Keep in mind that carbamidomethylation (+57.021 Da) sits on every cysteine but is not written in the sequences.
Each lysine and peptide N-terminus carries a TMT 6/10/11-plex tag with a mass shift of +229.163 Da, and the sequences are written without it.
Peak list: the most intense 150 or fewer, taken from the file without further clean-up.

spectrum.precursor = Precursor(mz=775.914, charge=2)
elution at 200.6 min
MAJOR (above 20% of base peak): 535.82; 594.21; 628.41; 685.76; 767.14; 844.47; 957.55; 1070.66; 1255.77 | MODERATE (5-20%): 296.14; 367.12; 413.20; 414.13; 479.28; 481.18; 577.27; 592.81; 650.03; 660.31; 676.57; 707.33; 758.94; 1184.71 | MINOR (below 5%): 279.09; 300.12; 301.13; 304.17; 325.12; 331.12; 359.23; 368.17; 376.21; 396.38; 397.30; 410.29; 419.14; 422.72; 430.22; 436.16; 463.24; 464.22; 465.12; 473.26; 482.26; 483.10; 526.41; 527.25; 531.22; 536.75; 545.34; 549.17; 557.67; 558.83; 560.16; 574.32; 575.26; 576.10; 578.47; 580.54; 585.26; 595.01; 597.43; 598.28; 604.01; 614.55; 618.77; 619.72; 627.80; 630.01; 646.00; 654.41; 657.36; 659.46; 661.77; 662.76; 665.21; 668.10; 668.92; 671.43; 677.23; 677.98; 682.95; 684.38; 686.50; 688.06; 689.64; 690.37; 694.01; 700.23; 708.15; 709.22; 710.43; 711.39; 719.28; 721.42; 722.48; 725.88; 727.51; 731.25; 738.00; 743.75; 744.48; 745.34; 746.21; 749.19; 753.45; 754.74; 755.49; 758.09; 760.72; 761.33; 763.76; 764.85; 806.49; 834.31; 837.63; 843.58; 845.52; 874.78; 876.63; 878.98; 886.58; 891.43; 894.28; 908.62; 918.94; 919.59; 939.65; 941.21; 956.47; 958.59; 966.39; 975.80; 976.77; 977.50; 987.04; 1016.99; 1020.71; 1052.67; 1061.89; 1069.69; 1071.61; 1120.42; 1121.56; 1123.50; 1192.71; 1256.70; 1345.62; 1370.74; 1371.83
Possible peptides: {"EATEIAILNANY": "99%"}
Modified residues: only the fixed ones
Chemical formula: C66[13C]4H112N15[15N]O23
Share of listed intensity explained: 52%
Backbone bonds with an ion: 7 of 11
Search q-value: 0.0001
Precursor neutral mass: 1549.813 Da
Cleavage: one end was not made by the enzyme
Order not fixed by the main ion series: E1-T3, I5-A6, N11-Y12
Ion assignments:
- b7, 957.55
- precursor-18(2+), 767.14
- b8, 1070.66
- y5, 594.21
- b6, 844.47
- b10, 1255.77
- b4, 660.31
- b9, 1184.71
- y6, 707.33
- y4, 481.18
- y5-17, 577.27
- y2, 296.14
- y3, 367.12
- b2-17, 413.20
- y4-17, 464.22
- a5, 745.34
- b8 13C, 1071.61
- y8, 891.43
- y6-17, 690.37
- b3, 531.22
- b6 13C, 845.52
- y3 13C, 368.17
- y6 13C, 708.15
- b7 13C, 958.59
- b10 13C, 1256.70
- y4-17 13C, 465.12
- y4 13C, 482.26

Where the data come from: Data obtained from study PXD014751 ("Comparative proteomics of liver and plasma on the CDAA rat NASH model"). Organism of origin: Rattus norvegicus. Sample conditions: strain: Han Wistar (RjHan:WI); time: 12 weeks on diet; diet: CDAA and CSAA animals mixed in one TMT plex. Enzyme used for proteolysis: trypsin. Fragmentation by CID; spectra measured on Orbitrap Fusion Lumos. Fragment tolerance: 0.5 m/z.